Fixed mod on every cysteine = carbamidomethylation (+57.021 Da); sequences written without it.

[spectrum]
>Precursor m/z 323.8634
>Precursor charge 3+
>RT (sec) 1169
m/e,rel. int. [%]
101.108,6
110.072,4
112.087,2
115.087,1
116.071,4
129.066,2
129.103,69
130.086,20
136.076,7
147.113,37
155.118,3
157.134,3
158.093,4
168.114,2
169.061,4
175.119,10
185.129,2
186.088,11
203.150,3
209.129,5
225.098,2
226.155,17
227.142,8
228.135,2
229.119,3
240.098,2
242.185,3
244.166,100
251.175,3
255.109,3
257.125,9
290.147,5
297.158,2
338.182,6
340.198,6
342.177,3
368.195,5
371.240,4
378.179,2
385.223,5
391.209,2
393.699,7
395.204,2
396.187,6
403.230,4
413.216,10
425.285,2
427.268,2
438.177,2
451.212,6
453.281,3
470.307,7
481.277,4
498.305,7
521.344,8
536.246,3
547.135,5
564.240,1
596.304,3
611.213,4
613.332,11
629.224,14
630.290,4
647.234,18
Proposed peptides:
  IRDLLDPK, leaning, 65%
  other, doubtful, 35%
Marked peaks:
immonium K: 101.108
immonium R-NH3: 112.087
y1-H2O: 129.103
y1-NH3: 130.086
y1: 147.113
y2-H2O: 226.155
y2-NH3: 227.142
y2: 244.166
b3-NH3: 368.195
b3: 385.223
b7-H2O^2+: 403.230
a4: 470.307
b4-NH3: 481.277
b4: 498.305

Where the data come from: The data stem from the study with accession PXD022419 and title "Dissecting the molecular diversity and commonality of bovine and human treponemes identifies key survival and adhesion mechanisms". Conditions of this sample: material: cell pellet. Digestion of the proteins employed trypsin. Instrument = Q Exactive.